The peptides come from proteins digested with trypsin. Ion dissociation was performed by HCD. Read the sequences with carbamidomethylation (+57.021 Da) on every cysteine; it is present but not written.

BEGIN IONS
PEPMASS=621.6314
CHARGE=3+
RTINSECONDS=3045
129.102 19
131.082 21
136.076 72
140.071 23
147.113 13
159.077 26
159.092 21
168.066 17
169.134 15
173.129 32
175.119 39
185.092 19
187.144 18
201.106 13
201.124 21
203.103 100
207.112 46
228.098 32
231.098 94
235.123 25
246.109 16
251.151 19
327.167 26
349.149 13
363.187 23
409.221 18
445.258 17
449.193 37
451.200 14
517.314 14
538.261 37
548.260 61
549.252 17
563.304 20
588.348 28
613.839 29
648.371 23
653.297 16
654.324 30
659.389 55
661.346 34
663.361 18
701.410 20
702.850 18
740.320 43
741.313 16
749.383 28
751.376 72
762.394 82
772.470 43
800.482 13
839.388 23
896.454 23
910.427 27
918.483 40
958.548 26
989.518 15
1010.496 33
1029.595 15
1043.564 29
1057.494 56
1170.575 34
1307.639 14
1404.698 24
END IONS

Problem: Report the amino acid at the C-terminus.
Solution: R, that is, arginine.

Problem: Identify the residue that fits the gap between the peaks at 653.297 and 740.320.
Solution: The gap is 87.023, which matches serine (S), residue mass 87.032.

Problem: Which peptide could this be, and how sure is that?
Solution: TEMPPHLFAVSDEAYR (99%)

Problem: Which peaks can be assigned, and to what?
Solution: {"175.119": "y(1)+ +R", "409.221": "y(3)+ +AY", "538.261": "y(4)+ +E", "653.297": "y(5)+ +D", "740.320": "y(6)+ +S", "839.388": "y(7)+ +V", "910.427": "y(8)+ +A", "1057.494": "y(9)+ +F", "1170.575": "y(10)+ +L", "1307.639": "y(11)+ +H", "654.324": "y(11)++", "1404.698": "y(12)+ +P", "702.850": "y(12)++", "751.376": "y(13)++ +P", "231.098": "b(2)+ +TE", "203.103": "a(2)+", "445.258": "internal-PPHL", "663.361": "internal-PPHLFA", "136.076": "Imm-Y"}

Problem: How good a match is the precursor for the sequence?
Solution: Computed m/z 621.6296, giving +2.9 ppm error.

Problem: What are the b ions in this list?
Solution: b2.